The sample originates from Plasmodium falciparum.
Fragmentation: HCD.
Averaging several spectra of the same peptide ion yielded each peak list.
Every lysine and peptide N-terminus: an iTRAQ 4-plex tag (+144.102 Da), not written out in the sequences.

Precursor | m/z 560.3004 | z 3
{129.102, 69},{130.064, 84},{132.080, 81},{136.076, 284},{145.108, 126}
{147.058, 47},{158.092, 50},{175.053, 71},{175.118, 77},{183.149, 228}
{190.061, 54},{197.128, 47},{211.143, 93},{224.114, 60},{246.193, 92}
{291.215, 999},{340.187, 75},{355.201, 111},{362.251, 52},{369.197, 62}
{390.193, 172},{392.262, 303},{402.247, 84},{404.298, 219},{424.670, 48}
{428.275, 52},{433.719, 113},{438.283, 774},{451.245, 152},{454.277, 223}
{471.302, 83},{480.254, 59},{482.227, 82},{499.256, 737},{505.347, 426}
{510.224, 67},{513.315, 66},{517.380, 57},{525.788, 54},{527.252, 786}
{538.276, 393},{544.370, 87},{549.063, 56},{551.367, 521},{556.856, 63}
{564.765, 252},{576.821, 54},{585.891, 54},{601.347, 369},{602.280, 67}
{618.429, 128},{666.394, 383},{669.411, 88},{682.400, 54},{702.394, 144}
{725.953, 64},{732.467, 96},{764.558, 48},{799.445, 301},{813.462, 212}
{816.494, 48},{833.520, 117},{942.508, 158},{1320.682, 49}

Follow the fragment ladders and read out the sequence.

Precursor m/z = 560.3004, charge = 3+, neutral mass = 1677.879 Da.

We read the y series from the C-terminus, starting from water plus a proton (19.018):
y1 291.215: +272.197 = K(+144.10)
y2 438.283: +147.068 = F
y3 551.367: +113.084 = L/I
y4 666.394: +115.027 = D
y5 813.462: +147.068 = F
y6 942.508: +129.046 = E
MH+ minus the last y ion: 736.38 = a stretch of undetermined residues

b ladder, starting at 1.007 for a proton, read from the N-terminus:
b2 390.193: +389.186 = possibly M + N, after taking off the terminal +144.10
b3 527.252: +137.059 = H

Joining the ladders at b 527.252 and y 942.508: 210.13 = possibly L/I + P

These steps get as far as <389.186>H<210.13>EFDLFK, leaving the gaps open. L is written for L/I.

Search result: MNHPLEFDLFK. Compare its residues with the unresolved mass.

389.186 = (+144.10)-MN (calculated 389.185)
210.13 = PL (calculated 210.137)
The whole peptide comes to 1677.879 Da, against 1677.879 measured.

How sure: almost certain
Matched peaks:
291.215	y1
438.283	y2
551.367	y3
666.394	y4
813.462	y5
942.508	y6
576.821	y8^2
390.193	b2
527.252	b3
369.197	b5^2
433.719	b6^2
564.765	b8^2
510.224	b3-17
499.256	a3
183.149	int PL-28
211.143	int PL
340.187	int PLE
602.280	int PLEFD
145.108	tag ion